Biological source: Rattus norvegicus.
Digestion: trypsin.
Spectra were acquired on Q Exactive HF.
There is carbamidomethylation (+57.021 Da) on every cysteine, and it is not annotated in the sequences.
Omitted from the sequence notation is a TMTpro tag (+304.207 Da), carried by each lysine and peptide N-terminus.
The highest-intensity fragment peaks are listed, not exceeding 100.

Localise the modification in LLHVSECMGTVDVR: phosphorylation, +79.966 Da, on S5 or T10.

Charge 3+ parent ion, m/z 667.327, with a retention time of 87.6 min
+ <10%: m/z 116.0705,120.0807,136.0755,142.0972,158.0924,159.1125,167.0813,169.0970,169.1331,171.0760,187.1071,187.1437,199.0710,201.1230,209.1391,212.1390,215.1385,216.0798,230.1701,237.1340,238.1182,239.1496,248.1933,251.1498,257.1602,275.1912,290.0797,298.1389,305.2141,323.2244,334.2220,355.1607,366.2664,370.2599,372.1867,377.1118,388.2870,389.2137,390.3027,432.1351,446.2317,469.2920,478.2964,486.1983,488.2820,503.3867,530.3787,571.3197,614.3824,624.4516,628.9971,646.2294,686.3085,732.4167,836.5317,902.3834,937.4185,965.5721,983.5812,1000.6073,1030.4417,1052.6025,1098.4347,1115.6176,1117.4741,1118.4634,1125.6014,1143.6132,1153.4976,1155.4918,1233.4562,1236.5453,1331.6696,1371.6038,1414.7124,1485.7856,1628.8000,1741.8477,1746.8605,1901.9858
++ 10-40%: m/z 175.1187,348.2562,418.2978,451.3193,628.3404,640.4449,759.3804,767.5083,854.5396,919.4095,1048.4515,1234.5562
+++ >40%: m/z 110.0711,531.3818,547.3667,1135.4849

LLHVSECMGT[+79.9663]VDVR, with T10 as the site. On the basis of b5 at 854.5396, b6 at 983.5812 and b7 at 1143.6132, the site that fits is T10, not S5.

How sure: firm
Assigned peaks: y1 (175.1187); y3 (389.2137); y4 (488.2820); y10 (1233.4562); b1 (418.2978); b2 (531.3818); b4 (767.5083); b5 (854.5396); b6 (983.5812); b7 (1143.6132); b9 (1331.6696); y1-NH3 (158.0924); y2-NH3 (257.1602); y3-NH3 (372.1867); y5-H3PO4 (571.3197); y6-H3PO4 (628.3404); y7-H3PO4 (759.3804); y8-H3PO4 (919.4095); y9-H3PO4 (1048.4515); y10-H3PO4 (1135.4849); y11-H3PO4 (1234.5562); y12-H3PO4 (1371.6038); y12-H3PO4²⁺ (686.3085); b5-H2O (836.5317); b6-H2O (965.5721); b7-H2O (1125.6014); b10-H3PO4 (1414.7124); b12-H3PO4 (1628.8000); a1 (390.3027); a2 (503.3867); a3 (640.4449); a7 (1115.6176); internal VS-CO (159.1125); internal VS-H2O (169.0970); internal VS (187.1071); internal HV-CO (209.1391); internal HV (237.1340); internal LH (251.1498); internal EC (290.0797); internal SEC (377.1118); imm(H) (110.0711); intact tag (305.2141)